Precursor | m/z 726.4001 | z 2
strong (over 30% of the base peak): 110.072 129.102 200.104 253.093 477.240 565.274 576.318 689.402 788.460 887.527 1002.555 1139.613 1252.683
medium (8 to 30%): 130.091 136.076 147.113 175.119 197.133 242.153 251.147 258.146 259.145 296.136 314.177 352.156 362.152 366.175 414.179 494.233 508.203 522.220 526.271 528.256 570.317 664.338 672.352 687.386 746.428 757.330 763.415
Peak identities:
- 175.119: y1+ +R
- 477.240: y5+
- 576.318: y6+ +V
- 689.402: y7+ +L
- 788.460: y8+ +V
- 887.527: y9+ +V
- 1002.555: y10+ +D
- 1139.613: y11+ +H
- 570.317: y11++
- 1252.683: y12+ +I
- 200.104: b2+ +AQ
- 565.274: b5+ +IHD
- 664.338: b6+ +V
- 763.415: b7+ +V
- 251.147: int. IH
- 253.093: int. HD
- 366.175: int. IHD
- 494.233: int. QIHD
- 110.072: Imm-H
Candidates, best first:
* AQIHDVVLVGGSTR	0.99
Residues whose order the peaks leave open: A1-Q2, G10-T13

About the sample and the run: The biological source of the sample is Oryctolagus cuniculus cuniculus. The study asks whether 18 generations of selection for daily growth in a paternal rabbit line changed seminal traits, seminal plasma and sperm proteome, and fertility, comparing two groups re-derived from vitrified embryos. This dataset is the spectral library for spermatozoon membrane proteins, built from a pool of all membrane samples. Enzyme: trypsin. Instrument: TripleTOF 5600.